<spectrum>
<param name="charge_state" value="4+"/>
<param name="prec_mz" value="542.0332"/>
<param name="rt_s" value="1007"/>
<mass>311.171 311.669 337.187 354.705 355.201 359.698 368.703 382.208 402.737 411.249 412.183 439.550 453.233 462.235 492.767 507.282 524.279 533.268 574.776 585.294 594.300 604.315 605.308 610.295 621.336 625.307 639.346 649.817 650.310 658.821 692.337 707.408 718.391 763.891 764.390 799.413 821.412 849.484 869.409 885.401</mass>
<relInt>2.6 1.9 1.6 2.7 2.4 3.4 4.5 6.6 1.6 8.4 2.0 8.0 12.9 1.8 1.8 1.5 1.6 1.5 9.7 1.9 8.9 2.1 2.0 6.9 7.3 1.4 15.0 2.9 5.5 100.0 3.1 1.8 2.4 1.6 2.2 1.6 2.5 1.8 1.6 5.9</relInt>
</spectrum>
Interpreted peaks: {"692.337": "y6+", "453.233": "y8++ +GR", "574.776": "y11++ +GAD", "610.295": "y12++ +A", "658.821": "y13++ +P", "439.550": "y13+++", "763.891": "y15++ +PL", "604.315": "y18+++ +GIN", "355.201": "b3+ +EKP", "639.346": "b6+ +GIN", "368.703": "b7++ +P", "849.484": "b8+ +L", "524.279": "b16+++", "649.817": "y13-H2O++", "650.310": "y13-NH3++", "337.187": "b3-H2O+", "311.171": "b6-H2O++", "718.391": "b7-H2O+", "359.698": "b7-H2O++", "382.208": "internal PGIN", "412.183": "internal PAGAD", "764.390": "y15++ iso1"}
Peptide: EKPGINPLPAGADGRPAGYRE, probability 0.99
Modifications: none
Molecular formula: C94H149N29O30
Error: +0.5 ppm
Protein match: NADH dehydrogenase I, G subunit (MXAN_2728, Q1D8S8)
Precursor neutral mass: 2164.104 Da
Cleavage: one end was not made by the enzyme

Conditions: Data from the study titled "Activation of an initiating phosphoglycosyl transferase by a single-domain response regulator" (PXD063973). The sample comes from Myxococcus xanthus DK 1622. Recorded for this sample: strain: DK1622 background; material: cells. Protease: trypsin. Fragment spectra were generated by HCD and measured on Orbitrap Exploris 480.